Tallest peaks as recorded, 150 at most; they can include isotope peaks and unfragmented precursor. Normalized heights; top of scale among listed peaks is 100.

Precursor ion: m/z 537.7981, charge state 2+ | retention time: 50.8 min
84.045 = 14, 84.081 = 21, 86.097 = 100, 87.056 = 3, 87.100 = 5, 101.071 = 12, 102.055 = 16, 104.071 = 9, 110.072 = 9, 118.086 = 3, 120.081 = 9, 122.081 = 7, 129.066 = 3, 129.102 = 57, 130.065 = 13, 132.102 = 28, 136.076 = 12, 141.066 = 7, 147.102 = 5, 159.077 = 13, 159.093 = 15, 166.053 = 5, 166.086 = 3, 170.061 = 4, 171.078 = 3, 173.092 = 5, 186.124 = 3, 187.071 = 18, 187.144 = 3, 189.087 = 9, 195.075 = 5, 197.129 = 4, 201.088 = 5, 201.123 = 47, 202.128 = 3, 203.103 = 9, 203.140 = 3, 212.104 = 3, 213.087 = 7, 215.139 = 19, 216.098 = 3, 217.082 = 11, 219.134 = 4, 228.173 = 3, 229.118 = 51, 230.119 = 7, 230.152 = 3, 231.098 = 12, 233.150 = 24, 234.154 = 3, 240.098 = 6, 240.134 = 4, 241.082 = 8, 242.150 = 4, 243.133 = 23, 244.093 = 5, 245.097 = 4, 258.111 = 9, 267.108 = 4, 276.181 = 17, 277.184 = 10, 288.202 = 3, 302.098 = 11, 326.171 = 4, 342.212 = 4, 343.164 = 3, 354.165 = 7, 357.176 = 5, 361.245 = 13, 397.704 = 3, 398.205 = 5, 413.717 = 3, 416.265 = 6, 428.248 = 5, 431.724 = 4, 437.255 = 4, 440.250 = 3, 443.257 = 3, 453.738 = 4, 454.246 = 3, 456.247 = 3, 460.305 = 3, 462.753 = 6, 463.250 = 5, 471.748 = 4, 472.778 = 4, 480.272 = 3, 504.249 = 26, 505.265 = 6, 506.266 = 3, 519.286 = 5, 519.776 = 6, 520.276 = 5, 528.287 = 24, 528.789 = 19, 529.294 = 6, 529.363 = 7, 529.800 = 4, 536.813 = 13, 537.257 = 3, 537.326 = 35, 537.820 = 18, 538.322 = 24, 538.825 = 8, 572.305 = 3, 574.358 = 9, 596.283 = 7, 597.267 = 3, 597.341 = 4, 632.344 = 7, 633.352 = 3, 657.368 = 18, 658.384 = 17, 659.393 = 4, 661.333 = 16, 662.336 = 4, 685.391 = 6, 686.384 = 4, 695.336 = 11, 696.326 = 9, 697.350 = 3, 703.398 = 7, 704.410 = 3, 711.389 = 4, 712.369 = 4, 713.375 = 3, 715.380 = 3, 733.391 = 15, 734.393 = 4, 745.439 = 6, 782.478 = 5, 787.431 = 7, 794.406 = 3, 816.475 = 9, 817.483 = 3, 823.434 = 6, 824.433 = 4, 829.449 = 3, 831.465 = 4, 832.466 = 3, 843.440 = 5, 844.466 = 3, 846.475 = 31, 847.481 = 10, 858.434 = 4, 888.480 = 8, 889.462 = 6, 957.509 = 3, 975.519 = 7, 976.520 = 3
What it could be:
- VELTKPM[+15.9949]QI - secure, 99%
Modifications: oxidation on M7
Backbone bonds with an ion: 6 of 8
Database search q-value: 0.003
Organism: Homo sapiens
Precursor neutral mass: 1073.582 Da
Order not fixed by the main ion series: P6-Q8
Fragment ions: 86.097: imm. L/I, 229.118: b2, 201.123: a2, 846.475: y7, 132.102: y1, 504.249: y4, 243.133: y2-NH3, 84.081: imm. K-NH3, 102.055: imm. E, 733.391: y6, 84.045: imm. E-H2O, 101.071: imm. Q, 847.481: y7 iso1, 975.519: y8, 230.119: b2 iso1, 632.344: y5, 782.478: y7-CH4SO, 87.100: imm. L/I iso1, 734.393: y6 iso1, 242.150: y2-H2O, 715.380: y6-H2O, 976.520: y8 iso1, 440.250: y4-CH4SO, 202.128: a2 iso1, 829.449: y7-NH3, 957.509: y8-H2O, 633.352: y5 iso1

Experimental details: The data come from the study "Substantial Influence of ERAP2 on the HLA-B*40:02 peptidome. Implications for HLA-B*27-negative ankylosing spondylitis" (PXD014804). The sample derives from Homo sapiens. Experimental condition: strain: HMy2.C1R transfected with HLA-B*40:02; material: B lymphoblastoid cells; extract: HLA class I-bound peptides (W6/32 immunoaffinity, acid elution). Keep in mind that nobody digested this sample with a protease before measuring it. Data were collected with HCD fragmentation on Q Exactive.